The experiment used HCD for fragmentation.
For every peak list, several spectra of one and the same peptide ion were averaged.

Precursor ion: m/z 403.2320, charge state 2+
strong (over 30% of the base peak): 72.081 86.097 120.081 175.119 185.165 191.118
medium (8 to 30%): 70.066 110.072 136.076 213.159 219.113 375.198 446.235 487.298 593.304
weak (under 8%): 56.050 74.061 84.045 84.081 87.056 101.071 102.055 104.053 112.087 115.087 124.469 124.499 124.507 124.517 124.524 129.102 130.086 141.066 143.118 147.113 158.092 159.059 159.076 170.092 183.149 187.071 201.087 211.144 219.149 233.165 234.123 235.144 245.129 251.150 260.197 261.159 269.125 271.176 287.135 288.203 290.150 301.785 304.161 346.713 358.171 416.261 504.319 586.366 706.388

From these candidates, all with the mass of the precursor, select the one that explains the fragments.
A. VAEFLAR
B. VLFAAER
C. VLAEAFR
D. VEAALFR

VLFAAER, listed as B. Ion types: b and y; matched: 2 for A, 7 for B, 4 for C and 2 for D.

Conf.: 0.99
Marked peaks:
y1 175.119
y2 304.161
y3 375.198
y4 446.235
y5 593.304
y6 706.388
b2 213.159
y1-NH3 158.092
y2-NH3 287.135
y3-NH3 358.171
a2 185.165
internal FA-CO 191.118
internal AE 201.087
internal FA 219.113
internal LF-CO 233.165
internal LF 261.159
internal FAA 290.150
Imm-V 72.081
Imm-E-H2O 84.045
Imm-L/I 86.097
Imm-E 102.055
Imm-R-NH3 112.087
Imm-F 120.081